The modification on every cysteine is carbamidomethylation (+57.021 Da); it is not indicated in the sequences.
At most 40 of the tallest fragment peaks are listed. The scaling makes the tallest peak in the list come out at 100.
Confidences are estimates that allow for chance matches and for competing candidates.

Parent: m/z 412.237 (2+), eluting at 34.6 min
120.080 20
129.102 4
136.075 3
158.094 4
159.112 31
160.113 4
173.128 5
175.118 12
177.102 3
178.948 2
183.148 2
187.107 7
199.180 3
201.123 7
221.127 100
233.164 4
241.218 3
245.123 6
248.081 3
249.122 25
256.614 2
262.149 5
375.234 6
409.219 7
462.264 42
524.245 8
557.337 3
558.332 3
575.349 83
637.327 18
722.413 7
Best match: TFLSISR [99%]
Formula: C37H62N10O11; Share of listed intensity explained: 75%; Bonds covered: 6 of 6; Protein: Brix domain-containing protein ZK795.3 (ZK795.3, O62518); Location: 281-287; Species: Caenorhabditis elegans
Assigned peaks:
y1 175.118
y2 262.149
y3 375.234
y4 462.264
y5 575.349
y6 722.413
b2 249.122
y1-NH3 158.094
y2-NH3 245.123
y5-H2O 557.337
a2 221.127
int LS-CO 173.128
int LS 201.123
imm F 120.080

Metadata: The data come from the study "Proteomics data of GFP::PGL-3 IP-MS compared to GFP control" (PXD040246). In terms of species, the sample is from Caenorhabditis elegans. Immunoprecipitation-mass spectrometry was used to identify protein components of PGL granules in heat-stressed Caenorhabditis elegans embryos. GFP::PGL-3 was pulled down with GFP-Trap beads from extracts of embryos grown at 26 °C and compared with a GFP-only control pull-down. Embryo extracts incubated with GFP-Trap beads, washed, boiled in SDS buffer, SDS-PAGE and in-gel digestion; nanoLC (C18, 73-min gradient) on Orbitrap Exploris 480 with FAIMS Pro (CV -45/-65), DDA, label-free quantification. The sample: material: embryos; treatment: heat stress (26 °C); extract: GFP-Trap immunoprecipitation. enzyme=trypsin. Fragmentation was carried out by HCD, with Orbitrap Exploris 480 as the instrument.